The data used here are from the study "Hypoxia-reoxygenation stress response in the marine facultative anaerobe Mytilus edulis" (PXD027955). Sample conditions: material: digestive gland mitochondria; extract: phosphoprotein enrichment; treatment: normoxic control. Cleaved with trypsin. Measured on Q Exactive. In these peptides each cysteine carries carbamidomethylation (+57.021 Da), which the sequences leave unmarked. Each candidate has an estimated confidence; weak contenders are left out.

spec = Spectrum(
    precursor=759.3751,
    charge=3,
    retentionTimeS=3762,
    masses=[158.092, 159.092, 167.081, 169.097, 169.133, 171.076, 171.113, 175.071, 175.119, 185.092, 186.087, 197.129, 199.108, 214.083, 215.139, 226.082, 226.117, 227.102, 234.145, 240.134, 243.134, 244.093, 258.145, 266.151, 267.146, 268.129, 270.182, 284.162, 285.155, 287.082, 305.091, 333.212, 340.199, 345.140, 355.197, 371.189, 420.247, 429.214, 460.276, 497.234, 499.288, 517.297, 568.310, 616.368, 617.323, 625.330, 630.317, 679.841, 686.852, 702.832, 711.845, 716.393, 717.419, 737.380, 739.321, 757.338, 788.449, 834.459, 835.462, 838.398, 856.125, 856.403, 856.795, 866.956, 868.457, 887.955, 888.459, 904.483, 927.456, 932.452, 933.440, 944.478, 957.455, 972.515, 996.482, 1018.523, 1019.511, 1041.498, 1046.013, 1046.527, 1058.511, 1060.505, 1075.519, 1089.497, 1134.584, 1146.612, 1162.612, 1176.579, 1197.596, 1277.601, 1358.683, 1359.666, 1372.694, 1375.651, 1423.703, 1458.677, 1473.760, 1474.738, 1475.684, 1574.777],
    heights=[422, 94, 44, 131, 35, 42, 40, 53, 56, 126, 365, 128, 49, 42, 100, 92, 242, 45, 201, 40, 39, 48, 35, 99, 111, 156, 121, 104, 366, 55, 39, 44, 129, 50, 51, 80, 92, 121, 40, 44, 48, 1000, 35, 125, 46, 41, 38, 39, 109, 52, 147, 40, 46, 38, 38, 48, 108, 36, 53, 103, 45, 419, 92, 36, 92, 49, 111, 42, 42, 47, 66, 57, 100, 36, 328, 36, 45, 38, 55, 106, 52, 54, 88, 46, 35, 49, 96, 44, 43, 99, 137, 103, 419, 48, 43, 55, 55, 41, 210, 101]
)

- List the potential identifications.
  NAVGCSLTTPEKDDATVPSVSK
Chance of being right: 0.99

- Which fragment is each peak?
  y5 = 517.297; a2 = 158.092; y13 = 1372.694; b3 = 285.155; b2 = 186.087; y19^2+ = 996.482; y2 = 234.145; b3-NH3 = 268.129; internal-VP = 197.129; internal-PS = 185.092; y6 = 616.368; b3-H2O = 267.146; y13^2+ = 686.852; y8 = 788.449; internal-VPS = 284.162; y15 = 1574.777; internal-LT = 215.139; internal-VPS-H2O = 266.151; y4 = 420.247; internal-PSVS = 371.189; internal-GCS-H2O = 287.082; y20^2+ = 1046.013; y14 = 1473.760; internal-PEK = 355.197; y11 = 1146.612; y17^2+ = 887.955; internal-TP = 199.108; y5-H2O = 499.288; y7 = 717.419; internal-PE = 227.102; y3 = 333.212; internal-PS-H2O = 167.081; internal-EK-H2O = 240.134; internal-AV = 171.113; internal-GCS = 305.091; y14^2+ = 737.380; y10 = 1018.523; internal-EK = 258.145; internal-VP-CO = 169.133

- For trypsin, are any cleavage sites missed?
  Cleavage did not occur after K12; the total is 1.

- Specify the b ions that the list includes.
  b2 and b3.